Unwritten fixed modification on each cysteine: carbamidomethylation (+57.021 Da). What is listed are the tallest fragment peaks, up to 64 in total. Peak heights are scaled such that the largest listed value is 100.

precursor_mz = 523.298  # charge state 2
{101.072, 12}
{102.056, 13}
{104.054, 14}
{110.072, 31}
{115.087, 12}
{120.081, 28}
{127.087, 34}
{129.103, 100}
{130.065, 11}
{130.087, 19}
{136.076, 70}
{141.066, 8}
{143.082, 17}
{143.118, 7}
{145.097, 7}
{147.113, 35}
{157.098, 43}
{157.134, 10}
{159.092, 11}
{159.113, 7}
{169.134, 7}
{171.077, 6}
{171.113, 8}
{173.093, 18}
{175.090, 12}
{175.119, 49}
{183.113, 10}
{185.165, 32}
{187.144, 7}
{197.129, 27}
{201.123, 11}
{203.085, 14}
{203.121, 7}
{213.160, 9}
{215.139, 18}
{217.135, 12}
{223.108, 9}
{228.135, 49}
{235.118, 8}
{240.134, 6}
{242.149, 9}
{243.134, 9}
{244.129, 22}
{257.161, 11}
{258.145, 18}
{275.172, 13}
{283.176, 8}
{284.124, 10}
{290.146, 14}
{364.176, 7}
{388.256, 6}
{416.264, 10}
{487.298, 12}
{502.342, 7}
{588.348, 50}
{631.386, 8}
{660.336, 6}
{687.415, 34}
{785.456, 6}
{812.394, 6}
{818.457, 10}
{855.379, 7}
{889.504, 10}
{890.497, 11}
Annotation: 104.054 [immonium M], 129.103 [a2], 157.098 [b2], 175.119 [y1], 228.135 [b3], 242.149 [AVA internal], 416.264 [y4], 487.298 [y5], 588.348 [y6], 687.415 [y7], 818.457 [y8]
Assignment: GVAMVTAVAAR (99%)
Modifications: none | Matched intensity: 34% | Stretches of unproven order: G1-V2, V8-A10

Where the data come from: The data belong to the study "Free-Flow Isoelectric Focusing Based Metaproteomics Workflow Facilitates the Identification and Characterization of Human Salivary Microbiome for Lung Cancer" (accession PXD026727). Cleavage enzyme: trypsin. Acquisition details: instrument Q Exactive Plus, fragmentation HCD.